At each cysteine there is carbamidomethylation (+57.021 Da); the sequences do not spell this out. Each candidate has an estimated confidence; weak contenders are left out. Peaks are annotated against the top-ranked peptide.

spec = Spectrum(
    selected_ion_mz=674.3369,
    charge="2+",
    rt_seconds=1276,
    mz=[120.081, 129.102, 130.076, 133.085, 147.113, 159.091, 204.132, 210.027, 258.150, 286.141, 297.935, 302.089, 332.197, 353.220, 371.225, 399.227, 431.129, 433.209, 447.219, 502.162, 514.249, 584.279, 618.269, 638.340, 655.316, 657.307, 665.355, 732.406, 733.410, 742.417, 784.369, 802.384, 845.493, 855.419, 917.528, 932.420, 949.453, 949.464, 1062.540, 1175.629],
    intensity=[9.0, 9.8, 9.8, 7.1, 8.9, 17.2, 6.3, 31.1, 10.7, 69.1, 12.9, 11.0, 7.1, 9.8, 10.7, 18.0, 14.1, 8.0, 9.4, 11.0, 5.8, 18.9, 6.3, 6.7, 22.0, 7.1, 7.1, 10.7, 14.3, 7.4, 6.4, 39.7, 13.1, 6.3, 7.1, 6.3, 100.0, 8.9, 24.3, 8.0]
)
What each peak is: 147.11 = y1 +K, 204.13 = y2 +G, 332.20 = y3 +Q, 447.22 = y4 +D, 584.28 = y5 +H, 655.32 = y6 +A, 802.38 = y7 +F, 949.45 = y8 +F, 1062.54 = y9 +I, 1175.63 = y10 +L, 286.14 = b3 +GDL, 399.23 = b4 +I, 129.10 = y1-H2O, 784.37 = y7-H2O, 932.42 = y8-NH3, 258.15 = a3, 120.08 = F immonium
Ranked matches:
* GDLIFFAHDQGK	confident, 99%
Molecular formula: C62H90N16O18
Calculated monoisotopic mass: 1346.6619 Da
Share of listed intensity explained: 61%
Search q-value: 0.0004
Measured neutral mass: 1346.659 Da
Order not shown by the fragments: G1-D2

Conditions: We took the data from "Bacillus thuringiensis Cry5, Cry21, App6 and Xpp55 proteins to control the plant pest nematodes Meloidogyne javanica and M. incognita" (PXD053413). Organism of origin: Bacillus thuringiensis. Enzyme: trypsin. Analysis was carried out on TripleTOF 6600.